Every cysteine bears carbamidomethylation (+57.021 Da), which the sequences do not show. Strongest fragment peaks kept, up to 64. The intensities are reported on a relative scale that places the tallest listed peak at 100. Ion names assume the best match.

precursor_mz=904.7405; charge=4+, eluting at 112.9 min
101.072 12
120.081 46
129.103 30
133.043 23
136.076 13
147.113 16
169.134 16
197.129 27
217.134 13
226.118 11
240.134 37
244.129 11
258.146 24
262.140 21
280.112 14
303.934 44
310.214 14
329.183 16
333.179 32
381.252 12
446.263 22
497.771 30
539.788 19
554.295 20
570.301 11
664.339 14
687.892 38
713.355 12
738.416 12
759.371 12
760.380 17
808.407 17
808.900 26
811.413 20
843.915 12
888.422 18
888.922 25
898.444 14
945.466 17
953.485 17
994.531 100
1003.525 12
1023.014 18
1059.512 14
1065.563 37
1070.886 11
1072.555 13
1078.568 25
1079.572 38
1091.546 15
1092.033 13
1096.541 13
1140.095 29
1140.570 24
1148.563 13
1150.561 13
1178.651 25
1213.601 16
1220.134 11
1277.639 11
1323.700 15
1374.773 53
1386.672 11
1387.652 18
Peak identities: 147.113 y1 | 570.301 y5 | 994.531 y9 | 497.771 y9^2 | 1065.563 y10 | 1178.651 y11 | 1374.773 y13 | 687.892 y13^2 | 738.416 y14^2 | 258.146 b3 | 329.183 b4 | 129.103 y1-H2O | 240.134 b3-H2O | 554.295 b7-H2O | 226.118 internal-SGV-H2O | 244.129 internal-SGV | 310.214 internal-PVL | 381.252 internal-PVLA | 101.072 immonium Q | 120.081 immonium F
Proposed sequence: GSLASGVLLQ[Deamidated]ALDLRDPQFSATPVLAPDVIHAQSK
Assignment confidence: 20%
Runners-up: GSLASGVLLQALDLRDPQFSATPVLAPDVIHAQSK isolated at M+1 (5%); GSLASGVLLQALDLRDPQ[Deamidated]FSATPVLAPDVIHAQSK (5%); none of these (70%)
Precursor neutral mass: 3614.933 Da

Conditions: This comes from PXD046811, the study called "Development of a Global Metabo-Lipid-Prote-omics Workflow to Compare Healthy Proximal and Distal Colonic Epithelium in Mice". Species sampled: Mus musculus. Sample details: genotype: wild type; health: healthy. The proteins were cleaved with trypsin. Acquired on Q Exactive HF-X with HCD.